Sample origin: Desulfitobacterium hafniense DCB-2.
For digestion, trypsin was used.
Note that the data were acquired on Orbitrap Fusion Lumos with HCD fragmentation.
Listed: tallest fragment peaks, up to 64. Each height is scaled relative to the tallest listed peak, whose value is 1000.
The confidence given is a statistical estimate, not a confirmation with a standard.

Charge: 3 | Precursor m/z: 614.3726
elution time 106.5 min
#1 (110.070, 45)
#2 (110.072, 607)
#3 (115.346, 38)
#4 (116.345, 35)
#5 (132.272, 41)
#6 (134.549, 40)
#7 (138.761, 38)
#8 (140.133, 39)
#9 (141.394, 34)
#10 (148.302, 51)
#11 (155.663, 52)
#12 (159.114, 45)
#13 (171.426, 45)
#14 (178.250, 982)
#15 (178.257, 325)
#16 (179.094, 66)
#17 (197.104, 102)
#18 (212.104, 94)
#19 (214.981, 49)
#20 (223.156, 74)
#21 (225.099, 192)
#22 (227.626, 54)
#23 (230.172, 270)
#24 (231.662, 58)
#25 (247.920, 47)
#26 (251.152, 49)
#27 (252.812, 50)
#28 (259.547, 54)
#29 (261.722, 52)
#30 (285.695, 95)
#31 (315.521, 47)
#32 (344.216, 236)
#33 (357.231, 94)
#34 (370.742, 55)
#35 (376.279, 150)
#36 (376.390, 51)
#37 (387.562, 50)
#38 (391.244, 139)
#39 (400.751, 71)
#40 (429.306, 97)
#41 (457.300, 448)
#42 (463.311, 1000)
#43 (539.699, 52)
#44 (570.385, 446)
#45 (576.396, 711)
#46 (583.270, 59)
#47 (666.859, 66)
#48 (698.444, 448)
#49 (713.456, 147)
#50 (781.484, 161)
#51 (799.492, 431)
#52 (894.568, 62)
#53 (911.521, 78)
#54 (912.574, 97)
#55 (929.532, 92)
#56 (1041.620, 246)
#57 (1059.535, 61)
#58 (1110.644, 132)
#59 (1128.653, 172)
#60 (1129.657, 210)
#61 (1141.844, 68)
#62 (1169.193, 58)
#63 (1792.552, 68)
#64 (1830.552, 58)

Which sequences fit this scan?
(tmt)-NILQTLESHLSK(tmt), 0.99

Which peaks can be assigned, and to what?
110.072 (immonium H) | 197.104 (int(SH-CO)) | 223.156 (y2-H2O²⁺) | 225.099 (int(SH)) | 230.172 (intact tag) | 251.152 (int(HL)) | 344.216 (b1) | 357.231 (y4²⁺) | 376.279 (y1) | 400.751 (y5²⁺) | 429.306 (a2) | 457.300 (b2) | 463.311 (y2) | 570.385 (b3) | 576.396 (y3) | 698.444 (b4) | 713.456 (y4) | 781.484 (b5-H2O) | 799.492 (b5) | 894.568 (b6-H2O) | 911.521 (y6-H2O) | 912.574 (b6) | 929.532 (y6) | 1041.620 (b7) | 1110.644 (b8-H2O) | 1128.653 (b8) | 1129.657 (b8 iso1)

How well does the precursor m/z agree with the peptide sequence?
The calculated m/z is 614.3681, so the error is +7.4 ppm.

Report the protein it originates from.
AAA ATPase (Dhaf_2042, B8FRU1), residues 321 to 332.

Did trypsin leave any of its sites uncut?
None.

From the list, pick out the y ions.
y1, y2, y3, y4, y5 and y6.